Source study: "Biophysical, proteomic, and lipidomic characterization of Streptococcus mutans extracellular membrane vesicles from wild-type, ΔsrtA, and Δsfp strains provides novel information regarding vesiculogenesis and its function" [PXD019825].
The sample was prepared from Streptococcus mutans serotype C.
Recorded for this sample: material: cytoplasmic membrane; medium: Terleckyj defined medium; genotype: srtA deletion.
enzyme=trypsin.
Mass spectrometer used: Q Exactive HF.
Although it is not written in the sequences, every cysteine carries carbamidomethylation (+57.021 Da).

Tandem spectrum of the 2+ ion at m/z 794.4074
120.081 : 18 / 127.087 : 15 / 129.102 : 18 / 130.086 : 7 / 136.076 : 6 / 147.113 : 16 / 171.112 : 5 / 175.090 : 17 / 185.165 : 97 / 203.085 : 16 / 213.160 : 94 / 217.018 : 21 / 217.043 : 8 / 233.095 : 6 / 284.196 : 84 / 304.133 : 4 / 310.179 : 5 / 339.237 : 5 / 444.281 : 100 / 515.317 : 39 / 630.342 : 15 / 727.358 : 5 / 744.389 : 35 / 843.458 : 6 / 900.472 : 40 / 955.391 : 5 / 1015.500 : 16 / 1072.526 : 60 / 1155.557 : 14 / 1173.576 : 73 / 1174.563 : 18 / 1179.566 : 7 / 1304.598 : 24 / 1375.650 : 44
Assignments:
ion	m/z
y1-H2O	129.102
y1-NH3	130.086
y1	147.113
internal VA	171.112
internal AM-CO	175.090
a2	185.165
internal AM	203.085
b2	213.160
internal MT	233.095
b3	284.196
internal AMT	304.133
y4	444.281
y5	515.317
y6	630.342
y7	744.389
y8	843.458
y9	900.472
y10	1015.500
y11	1072.526
y12-H2O	1155.557
y12	1173.576
y13	1304.598
y14	1375.650
Best hit: IVAMTGDGVNDAPSLK
Reliability: confident, 99%
Modifications: none
Elemental formula: C67H114N18O24S
Theoretical neutral mass: 1586.7974 Da
Error: +1.8 ppm
Share of listed intensity explained: 88%
Backbone bonds with an ion: 12 of 15
Protein: P-type Ca(2+) transporter (IGS65_004415, A0AAX1K4V7)
Protein positions: 617-632
Protein's organism: Streptococcus mutans